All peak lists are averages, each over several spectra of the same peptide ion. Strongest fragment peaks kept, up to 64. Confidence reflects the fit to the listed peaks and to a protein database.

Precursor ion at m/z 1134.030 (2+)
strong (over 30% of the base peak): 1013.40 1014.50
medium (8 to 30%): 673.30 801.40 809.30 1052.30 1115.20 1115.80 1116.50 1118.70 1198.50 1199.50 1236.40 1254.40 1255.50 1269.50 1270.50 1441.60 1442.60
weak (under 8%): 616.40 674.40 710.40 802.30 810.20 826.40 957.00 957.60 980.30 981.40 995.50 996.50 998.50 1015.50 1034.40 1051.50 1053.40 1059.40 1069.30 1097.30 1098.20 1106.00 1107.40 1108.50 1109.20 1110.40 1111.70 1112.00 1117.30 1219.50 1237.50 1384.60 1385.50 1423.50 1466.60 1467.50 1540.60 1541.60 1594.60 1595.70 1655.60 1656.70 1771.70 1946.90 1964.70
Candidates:
1. QILAADDVGDAGQPDGAGPTDQR [0.99]
Theoretical neutral mass: 2266.0462 Da; Intensity explained: 74%; Bond coverage: 12 of 22; Protein match: Zinc finger and BTB domain-containing protein 7A (Zbtb7a, Q9QZ48); Protein positions: 130-152
Assigned peaks:
m/z 616.40: y5
m/z 673.30: y6
m/z 801.40: y8
m/z 1013.40: y10
m/z 1198.50: y12
m/z 1269.50: y13
m/z 1384.60: y14
m/z 1441.60: y15
m/z 1540.60: y16
m/z 1655.60: y17
m/z 957.00: y20^2
m/z 826.40: b8
m/z 998.50: b10
m/z 1254.40: b13
m/z 1466.60: b15
m/z 1594.60: b17
m/z 1964.70: b21
m/z 995.50: y10-H2O
m/z 1423.50: y15-H2O
m/z 710.40: b7-NH3
m/z 809.30: b8-NH3
m/z 1051.50: b11-H2O
m/z 1052.30: b11-NH3
m/z 1236.40: b13-H2O
m/z 1946.90: b21-H2O
m/z 674.40: y6 M+1
m/z 802.30: y8 M+1
m/z 810.20: b8-NH3 M+1
m/z 996.50: y10-H2O M+1
m/z 1014.50: y10 M+1
m/z 1053.40: b11-NH3 M+1
m/z 1199.50: y12 M+1
m/z 1255.50: b13 M+1
m/z 1270.50: y13 M+1
m/z 1385.50: y14 M+1
m/z 1442.60: y15 M+1
m/z 1467.50: b15 M+1
m/z 1541.60: y16 M+1
m/z 1595.70: b17 M+1
m/z 1656.70: y17 M+1

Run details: The sample was obtained from Rattus norvegicus. Spectra were acquired by CID fragmentation. MS2 resolution: low (0.5 m/z tolerance).